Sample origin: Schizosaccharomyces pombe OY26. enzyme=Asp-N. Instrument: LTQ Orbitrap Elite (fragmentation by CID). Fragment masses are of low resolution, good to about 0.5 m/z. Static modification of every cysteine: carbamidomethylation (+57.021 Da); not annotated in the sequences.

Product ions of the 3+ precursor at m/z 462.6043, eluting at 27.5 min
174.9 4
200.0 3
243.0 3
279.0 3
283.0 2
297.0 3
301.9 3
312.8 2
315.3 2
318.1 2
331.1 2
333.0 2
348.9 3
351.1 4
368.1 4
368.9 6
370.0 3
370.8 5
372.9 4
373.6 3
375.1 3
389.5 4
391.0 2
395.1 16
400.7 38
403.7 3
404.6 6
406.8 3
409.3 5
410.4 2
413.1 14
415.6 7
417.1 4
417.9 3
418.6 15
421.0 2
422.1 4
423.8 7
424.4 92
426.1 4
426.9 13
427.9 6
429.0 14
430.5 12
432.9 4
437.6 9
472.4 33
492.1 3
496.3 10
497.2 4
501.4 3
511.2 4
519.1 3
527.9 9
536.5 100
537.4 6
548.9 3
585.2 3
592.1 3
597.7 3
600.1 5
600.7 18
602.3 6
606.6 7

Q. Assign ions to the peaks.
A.
mz,ion
430.5,y(3) +VRR
501.4,y(4) +A
602.3,y(5) +T
472.4,y(8)++ +NQV
536.5,y(9)++ +K
600.7,y(10)++ +K
400.7,y(10)+++
424.4,y(11)+++ +A

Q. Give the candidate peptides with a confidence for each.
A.
  DAKKNQVTAVRR - 99%